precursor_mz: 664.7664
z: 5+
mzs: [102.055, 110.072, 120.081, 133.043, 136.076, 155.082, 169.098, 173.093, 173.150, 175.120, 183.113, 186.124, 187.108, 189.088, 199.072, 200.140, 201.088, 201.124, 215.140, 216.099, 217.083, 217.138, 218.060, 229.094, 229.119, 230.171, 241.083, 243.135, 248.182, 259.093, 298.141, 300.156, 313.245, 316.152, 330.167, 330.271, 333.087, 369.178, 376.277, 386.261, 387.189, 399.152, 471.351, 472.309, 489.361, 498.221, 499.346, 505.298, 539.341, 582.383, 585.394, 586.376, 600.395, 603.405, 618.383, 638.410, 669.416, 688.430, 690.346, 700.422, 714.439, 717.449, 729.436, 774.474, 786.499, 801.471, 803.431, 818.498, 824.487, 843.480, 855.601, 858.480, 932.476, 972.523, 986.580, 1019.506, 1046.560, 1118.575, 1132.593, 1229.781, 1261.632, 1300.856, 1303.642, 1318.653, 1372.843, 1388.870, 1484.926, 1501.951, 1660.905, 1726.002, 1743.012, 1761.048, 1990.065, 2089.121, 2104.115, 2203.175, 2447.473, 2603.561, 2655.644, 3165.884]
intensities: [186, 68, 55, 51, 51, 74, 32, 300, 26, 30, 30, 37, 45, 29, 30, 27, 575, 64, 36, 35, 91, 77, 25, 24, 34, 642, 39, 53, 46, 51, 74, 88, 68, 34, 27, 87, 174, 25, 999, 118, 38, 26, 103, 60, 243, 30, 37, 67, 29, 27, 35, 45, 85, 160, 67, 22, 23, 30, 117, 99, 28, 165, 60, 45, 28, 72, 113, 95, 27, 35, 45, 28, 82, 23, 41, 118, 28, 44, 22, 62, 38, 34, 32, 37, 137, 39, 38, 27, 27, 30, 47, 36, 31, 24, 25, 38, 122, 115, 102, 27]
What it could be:
* AEVSELK(tmt)C(cam)GDLEEELK(tmt)NVTNNLK(tmt): very high, 99%
Modified residues: a TMT 6/10/11-plex tag on K7, carbamidomethylation on C8, a TMT 6/10/11-plex tag on K16 and a TMT 6/10/11-plex tag on K23 | Theoretical neutral mass: 3318.7950 Da | Backbone bonds with an ion: 12 of 22 | From protein: Tropomyosin alpha-4 chain (TPM4, P67936) | Position in protein: 147-169 | Measured neutral mass: 3318.796 Da
Annotation:
- y1, 376.277
- y2, 489.361
- y3, 603.405
- y4, 717.449
- y5, 818.498
- y8, 1388.870
- y9, 1501.951
- b2, 201.088
- b3, 300.156
- b4, 387.189
- b7, 986.580
- b10, 1318.653
- y2-H2O, 471.351
- y3-H2O, 585.394
- y3-NH3, 586.376
- y4-NH3, 700.422
- y5-NH3, 801.471
- y9-NH3, 1484.926
- y11-NH3, 1743.012
- b4-H2O, 369.178
- b5-H2O, 498.221
- a2, 173.093
- internal-EVS-H2O, 298.141
- internal-EVS, 316.152
- internal-SEL, 330.167
- internal-C(cam)GD, 333.087
- internal-ELK(tmt)-H2O, 582.383
- internal-ELK(tmt), 600.395
- internal-K(tmt)C(cam)GD, 690.346
- internal-ELK(tmt)N, 714.439
- internal-EELK(tmt), 729.436
- imm E, 102.055
- imm C(cam), 133.043
- tag ion, 230.171

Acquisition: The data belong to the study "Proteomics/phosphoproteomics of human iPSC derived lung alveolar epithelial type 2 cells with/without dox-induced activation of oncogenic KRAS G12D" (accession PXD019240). Sample origin: Homo sapiens. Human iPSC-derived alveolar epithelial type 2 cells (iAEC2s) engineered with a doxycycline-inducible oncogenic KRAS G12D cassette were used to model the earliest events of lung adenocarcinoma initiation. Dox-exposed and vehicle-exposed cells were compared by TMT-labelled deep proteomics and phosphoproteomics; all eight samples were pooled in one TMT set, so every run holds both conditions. Digestion protease: trypsin. These spectra were measured on Q Exactive HF-X. The software merged each recognised isotope cluster into one peak at charge 1.